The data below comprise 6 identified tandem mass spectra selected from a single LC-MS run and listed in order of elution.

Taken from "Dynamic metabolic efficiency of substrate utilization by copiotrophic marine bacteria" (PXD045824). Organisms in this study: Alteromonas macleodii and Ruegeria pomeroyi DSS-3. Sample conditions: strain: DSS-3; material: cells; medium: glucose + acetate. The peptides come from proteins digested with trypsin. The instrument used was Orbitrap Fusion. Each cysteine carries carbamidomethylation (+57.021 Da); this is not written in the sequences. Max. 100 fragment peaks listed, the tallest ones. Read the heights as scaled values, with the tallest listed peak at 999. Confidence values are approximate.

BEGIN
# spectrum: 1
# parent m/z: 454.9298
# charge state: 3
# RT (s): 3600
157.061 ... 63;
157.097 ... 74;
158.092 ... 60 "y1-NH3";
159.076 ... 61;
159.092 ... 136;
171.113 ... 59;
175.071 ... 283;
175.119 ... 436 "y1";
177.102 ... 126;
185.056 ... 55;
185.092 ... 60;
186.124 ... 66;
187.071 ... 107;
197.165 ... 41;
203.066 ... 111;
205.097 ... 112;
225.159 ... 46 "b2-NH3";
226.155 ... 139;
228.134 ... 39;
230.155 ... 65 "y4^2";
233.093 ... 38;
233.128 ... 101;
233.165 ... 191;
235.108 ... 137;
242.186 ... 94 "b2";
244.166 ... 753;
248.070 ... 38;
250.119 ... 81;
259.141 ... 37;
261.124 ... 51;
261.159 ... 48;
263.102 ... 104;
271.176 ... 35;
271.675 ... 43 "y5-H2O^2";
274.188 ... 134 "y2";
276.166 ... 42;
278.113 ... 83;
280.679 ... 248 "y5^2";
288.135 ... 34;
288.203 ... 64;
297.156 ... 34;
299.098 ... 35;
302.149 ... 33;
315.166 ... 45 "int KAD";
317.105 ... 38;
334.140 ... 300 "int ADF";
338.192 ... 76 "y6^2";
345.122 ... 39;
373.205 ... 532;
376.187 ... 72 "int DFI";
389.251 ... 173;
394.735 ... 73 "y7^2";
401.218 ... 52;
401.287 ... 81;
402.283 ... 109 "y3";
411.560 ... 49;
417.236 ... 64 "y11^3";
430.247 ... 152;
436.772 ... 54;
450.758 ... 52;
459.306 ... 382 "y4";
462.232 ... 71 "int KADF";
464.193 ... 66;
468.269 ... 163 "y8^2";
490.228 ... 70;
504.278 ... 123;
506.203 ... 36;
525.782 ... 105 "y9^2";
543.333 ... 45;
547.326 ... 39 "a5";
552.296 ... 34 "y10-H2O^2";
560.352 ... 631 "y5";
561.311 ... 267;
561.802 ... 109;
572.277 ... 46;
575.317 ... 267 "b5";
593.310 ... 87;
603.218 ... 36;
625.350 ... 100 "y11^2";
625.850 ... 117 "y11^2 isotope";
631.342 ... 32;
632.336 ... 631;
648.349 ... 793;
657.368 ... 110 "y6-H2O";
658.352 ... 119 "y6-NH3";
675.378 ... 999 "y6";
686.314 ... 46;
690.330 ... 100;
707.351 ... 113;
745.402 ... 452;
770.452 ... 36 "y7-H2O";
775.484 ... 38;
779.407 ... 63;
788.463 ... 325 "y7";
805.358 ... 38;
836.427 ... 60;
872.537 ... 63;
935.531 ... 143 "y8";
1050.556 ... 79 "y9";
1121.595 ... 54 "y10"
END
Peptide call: LKADFIDTGKVR
How sure: confident, 99%
Monoisotopic mass: 1361.7667 Da | Mass error: +0.6 ppm | Explained intensity: 41% | Source protein: Thiol:disulfide interchange protein, DsbA family (SPO3446, Q5LMW6)

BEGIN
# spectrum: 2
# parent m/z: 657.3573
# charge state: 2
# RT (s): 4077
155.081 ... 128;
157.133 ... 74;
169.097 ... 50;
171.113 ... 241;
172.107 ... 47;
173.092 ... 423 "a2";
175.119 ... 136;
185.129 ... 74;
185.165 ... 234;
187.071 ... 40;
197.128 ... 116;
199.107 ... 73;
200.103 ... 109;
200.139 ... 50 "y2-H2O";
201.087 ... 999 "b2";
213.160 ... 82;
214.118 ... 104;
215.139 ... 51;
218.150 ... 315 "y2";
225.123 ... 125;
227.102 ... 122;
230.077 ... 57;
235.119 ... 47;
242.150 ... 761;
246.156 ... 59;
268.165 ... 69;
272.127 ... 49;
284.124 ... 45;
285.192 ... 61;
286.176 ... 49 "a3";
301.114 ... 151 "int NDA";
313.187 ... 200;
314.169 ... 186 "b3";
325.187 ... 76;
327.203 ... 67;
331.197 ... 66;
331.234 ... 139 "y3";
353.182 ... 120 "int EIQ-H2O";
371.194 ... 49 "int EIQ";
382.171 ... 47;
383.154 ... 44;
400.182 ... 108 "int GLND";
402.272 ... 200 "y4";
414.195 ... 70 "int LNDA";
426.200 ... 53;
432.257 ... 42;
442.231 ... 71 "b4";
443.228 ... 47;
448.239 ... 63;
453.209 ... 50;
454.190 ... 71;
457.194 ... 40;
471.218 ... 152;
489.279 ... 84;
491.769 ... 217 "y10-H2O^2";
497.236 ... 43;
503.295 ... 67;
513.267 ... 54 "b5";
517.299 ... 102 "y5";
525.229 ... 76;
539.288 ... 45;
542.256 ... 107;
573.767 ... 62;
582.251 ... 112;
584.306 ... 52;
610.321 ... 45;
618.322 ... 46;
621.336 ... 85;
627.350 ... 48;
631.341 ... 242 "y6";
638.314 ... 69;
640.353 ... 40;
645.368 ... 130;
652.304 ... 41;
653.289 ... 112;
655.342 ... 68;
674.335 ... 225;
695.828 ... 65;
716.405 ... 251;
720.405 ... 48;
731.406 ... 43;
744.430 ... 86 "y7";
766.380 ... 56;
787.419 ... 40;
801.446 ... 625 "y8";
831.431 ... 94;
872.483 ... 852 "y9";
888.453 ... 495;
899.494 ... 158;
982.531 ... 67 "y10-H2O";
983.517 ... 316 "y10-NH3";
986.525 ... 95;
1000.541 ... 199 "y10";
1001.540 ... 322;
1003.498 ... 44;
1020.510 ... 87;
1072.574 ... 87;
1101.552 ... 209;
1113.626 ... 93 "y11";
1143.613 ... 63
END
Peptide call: AEIQAGLNDAIAK
How sure: confident, 99%
Monoisotopic mass: 1312.6987 Da | Mass error: +1.0 ppm | Explained intensity: 43% | Source protein: ATP synthase subunit b (atpF, Q5LNH1)
Likely also present: VAAALGDAGVSINR (2+), giving 171.113 [b2], 175.119 [y1], 242.150 [b3], 313.187 [b4], 489.279 [y4], 645.368 [y6], 716.405 [y7], 831.431 [y8], 888.453 [y9], 1001.540 [y10], 1072.574 [y11], 1143.613 [y12]

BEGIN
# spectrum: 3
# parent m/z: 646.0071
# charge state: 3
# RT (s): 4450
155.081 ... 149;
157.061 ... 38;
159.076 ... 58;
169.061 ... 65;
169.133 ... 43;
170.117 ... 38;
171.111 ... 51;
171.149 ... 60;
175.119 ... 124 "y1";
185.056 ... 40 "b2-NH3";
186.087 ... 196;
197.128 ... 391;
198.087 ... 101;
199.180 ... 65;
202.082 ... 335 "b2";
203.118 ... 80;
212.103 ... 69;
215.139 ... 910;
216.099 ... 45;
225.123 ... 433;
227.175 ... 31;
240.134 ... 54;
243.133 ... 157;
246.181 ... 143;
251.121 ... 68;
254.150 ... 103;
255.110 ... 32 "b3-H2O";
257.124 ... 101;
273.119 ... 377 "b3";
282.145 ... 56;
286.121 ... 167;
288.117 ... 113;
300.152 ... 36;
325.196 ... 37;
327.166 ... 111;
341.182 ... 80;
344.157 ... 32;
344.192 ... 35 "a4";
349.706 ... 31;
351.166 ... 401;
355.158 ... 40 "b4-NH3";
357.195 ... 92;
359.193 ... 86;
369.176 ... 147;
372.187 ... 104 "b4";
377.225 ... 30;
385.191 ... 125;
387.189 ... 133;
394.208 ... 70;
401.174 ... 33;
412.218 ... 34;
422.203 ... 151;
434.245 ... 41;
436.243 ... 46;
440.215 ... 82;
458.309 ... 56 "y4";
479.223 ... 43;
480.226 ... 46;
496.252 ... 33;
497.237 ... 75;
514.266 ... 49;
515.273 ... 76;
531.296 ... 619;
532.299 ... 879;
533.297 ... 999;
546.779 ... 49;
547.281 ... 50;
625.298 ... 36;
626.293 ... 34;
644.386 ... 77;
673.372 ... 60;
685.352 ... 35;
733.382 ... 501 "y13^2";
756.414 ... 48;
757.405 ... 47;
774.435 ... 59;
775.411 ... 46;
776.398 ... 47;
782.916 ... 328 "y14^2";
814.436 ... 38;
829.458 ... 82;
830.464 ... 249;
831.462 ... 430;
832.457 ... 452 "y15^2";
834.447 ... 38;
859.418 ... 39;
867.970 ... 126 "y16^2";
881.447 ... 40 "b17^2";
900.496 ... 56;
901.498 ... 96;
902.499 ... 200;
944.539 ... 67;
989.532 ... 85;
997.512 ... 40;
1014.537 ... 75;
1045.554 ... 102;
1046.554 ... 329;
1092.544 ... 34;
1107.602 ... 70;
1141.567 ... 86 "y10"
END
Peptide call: SNAVVPARPEACPEGLLR
How sure: fairly confident, 90%
Monoisotopic mass: 1934.9996 Da | Mass error: -0.1 ppm | Explained intensity: 20% | Source protein: DNA 3'-5' helicase (SPO3873, Q5LLP9)

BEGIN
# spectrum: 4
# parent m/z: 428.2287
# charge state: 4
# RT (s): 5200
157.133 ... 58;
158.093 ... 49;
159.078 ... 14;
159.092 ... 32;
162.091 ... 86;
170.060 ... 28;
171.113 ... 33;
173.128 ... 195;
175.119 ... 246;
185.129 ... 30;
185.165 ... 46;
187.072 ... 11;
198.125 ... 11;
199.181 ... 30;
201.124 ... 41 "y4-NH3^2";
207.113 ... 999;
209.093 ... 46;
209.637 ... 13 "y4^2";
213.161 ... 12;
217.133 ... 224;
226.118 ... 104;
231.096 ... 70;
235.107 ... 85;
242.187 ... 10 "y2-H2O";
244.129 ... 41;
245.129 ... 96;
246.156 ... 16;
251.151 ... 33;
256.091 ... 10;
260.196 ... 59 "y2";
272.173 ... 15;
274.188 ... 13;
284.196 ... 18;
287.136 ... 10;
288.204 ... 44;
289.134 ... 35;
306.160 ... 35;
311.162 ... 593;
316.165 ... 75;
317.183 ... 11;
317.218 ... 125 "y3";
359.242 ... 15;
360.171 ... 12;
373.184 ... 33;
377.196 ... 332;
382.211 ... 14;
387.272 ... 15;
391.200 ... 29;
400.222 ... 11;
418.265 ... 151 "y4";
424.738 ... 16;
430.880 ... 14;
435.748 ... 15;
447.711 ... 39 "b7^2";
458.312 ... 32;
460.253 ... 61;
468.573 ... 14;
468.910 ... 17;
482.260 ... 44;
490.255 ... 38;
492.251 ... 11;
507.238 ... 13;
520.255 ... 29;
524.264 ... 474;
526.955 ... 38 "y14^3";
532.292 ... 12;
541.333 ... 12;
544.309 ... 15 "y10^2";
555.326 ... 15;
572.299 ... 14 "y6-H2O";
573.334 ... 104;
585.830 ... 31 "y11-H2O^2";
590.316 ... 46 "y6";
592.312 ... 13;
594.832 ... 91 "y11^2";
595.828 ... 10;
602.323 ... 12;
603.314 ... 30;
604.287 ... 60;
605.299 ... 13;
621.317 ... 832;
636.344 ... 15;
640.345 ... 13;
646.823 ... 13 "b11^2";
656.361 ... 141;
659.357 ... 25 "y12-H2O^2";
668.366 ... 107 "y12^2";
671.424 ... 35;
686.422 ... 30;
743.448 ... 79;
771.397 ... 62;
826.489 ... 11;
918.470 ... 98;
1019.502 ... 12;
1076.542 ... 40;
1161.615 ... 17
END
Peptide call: MDKFTDRILGDTGLK
How sure: fairly confident, 90%
Monoisotopic mass: 1708.8818 Da | Mass error: +2.3 ppm | Explained intensity: 11% | Source protein: Fumarate hydratase class I (SPO1498, Q5LTB6)

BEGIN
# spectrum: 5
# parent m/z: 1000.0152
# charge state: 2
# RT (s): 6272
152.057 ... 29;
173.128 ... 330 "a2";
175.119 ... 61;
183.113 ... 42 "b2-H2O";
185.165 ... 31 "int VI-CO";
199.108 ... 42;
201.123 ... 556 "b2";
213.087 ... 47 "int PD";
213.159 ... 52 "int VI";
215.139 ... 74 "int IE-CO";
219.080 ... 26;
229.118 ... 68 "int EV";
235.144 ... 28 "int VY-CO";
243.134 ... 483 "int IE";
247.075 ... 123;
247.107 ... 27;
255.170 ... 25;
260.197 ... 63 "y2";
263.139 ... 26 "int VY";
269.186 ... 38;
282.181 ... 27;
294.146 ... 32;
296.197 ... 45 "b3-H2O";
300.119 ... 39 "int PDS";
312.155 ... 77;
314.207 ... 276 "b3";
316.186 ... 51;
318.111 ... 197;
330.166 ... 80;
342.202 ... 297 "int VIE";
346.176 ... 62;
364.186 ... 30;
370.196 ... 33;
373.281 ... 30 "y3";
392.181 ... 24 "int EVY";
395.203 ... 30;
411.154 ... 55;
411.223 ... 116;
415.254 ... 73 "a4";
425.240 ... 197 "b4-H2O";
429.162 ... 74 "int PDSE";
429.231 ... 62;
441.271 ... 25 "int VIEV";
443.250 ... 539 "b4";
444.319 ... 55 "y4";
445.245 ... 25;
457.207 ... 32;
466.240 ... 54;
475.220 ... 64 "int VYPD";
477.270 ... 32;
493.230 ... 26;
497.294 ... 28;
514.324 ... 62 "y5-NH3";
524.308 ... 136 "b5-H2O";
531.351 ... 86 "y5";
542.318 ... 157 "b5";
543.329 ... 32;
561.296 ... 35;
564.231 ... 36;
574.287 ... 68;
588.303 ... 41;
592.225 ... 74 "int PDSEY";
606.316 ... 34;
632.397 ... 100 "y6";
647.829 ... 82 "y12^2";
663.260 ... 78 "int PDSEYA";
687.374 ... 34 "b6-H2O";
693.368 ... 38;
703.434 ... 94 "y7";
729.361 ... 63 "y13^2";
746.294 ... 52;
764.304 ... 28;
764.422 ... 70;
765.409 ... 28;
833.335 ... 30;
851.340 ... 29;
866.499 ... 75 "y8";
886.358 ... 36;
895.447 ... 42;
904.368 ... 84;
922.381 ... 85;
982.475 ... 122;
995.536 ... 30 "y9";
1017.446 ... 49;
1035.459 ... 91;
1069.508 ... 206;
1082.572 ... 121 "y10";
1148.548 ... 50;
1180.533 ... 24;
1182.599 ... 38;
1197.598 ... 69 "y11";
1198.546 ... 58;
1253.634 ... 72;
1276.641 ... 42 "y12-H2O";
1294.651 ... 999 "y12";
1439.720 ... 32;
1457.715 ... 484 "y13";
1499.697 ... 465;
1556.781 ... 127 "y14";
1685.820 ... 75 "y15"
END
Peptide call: TVIEVYPDSEYATSAILK
How sure: confident, 99%
Monoisotopic mass: 1998.0197 Da | Mass error: -1.9 ppm | Explained intensity: 66% | Source protein: Outer membrane protein assembly factor BamD (bamD, Q5LU52)

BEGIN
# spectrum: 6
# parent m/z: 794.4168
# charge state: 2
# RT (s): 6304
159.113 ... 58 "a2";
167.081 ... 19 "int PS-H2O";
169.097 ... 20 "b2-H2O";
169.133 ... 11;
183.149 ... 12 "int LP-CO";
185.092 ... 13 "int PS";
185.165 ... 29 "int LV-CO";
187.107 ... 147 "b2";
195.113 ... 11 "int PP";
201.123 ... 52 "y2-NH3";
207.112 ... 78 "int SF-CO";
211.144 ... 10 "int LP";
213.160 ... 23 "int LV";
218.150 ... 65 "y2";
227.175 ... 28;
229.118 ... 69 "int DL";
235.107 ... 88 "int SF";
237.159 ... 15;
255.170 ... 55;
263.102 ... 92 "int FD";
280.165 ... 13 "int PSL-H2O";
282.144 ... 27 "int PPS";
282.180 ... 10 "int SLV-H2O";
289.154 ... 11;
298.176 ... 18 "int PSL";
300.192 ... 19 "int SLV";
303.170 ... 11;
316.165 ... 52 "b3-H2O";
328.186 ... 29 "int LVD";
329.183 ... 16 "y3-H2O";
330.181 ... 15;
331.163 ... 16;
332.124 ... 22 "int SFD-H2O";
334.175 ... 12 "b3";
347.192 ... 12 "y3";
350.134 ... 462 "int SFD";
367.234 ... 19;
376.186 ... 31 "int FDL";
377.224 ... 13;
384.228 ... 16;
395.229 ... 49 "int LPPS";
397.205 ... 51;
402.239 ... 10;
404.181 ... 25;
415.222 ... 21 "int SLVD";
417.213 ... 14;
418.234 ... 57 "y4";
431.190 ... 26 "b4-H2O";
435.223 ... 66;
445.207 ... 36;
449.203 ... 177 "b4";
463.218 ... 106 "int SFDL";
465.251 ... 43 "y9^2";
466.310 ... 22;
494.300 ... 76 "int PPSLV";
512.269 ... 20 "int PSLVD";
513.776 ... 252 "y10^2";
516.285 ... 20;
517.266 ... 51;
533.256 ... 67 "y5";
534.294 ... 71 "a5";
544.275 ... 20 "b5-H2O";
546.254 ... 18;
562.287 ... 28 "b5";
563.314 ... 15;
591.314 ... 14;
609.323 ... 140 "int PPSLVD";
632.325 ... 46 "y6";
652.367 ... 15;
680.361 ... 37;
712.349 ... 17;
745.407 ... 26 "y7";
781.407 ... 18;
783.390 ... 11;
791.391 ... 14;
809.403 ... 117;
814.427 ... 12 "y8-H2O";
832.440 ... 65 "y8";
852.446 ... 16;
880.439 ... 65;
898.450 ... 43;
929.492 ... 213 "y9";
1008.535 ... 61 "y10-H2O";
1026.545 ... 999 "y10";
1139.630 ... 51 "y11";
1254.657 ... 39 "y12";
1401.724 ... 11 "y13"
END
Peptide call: VSFDLPPSLVDAEAK
How sure: confident, 99%
Monoisotopic mass: 1586.8192 Da | Mass error: -0.1 ppm | Explained intensity: 82% | Source protein: Trigger factor (tig, Q5LR43)